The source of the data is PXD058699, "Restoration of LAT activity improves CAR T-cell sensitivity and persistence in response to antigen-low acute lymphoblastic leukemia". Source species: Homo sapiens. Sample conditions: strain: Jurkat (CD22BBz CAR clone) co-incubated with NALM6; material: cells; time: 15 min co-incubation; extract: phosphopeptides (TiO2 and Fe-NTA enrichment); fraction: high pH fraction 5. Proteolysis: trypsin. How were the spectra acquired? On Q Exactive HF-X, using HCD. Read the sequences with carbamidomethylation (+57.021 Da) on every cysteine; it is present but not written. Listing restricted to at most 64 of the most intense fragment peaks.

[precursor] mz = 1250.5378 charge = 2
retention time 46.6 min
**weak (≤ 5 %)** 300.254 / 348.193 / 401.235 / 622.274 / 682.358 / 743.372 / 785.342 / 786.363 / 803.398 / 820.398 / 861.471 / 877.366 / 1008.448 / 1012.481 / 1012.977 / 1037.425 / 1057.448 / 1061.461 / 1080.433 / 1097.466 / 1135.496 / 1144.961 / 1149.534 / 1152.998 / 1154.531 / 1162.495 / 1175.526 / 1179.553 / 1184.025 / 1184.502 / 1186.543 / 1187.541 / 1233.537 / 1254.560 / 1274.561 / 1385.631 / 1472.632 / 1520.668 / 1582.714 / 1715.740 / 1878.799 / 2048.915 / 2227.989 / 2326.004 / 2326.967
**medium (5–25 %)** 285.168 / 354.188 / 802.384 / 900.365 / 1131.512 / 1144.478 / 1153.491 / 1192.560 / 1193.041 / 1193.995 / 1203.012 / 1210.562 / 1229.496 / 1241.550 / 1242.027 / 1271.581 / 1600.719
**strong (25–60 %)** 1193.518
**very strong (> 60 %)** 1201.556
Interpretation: RQS[Phospho]GLYDSQNPPTVNNCAQDR
Confidence in the match: almost certain
Modifications: phosphorylation on S3; Molecular formula: C97H155N34O40PS; Calculated monoisotopic mass: 2499.0598 Da; Precursor error: +0.5 ppm; Matched intensity: 53%; Bond coverage: 8 of 20; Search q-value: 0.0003; Precursor neutral mass: 2499.061 Da
Fragment assignments:
  877.366 y7
  1271.581 y11
  1385.631 y12
  1600.719 y14
  1715.740 y15
  1878.799 y16
  2048.915 y18
  285.168 b2
  622.274 b5
  785.342 b6
  900.365 b7
  1229.496 b10
  1254.560 y11-NH3
  1582.714 y14-H2O
  2326.967 y20-NH3
  354.188 b3-H3PO4
  802.384 b7-H3PO4
  1131.512 b10-H3PO4
  820.398 b15-H3PO4²⁺
  1097.466 b19-NH3²⁺
  2227.989 b20-H3PO4
  1201.556 prec-H3PO4²⁺
  1241.550 prec-H2O²⁺
  1242.027 prec-NH3²⁺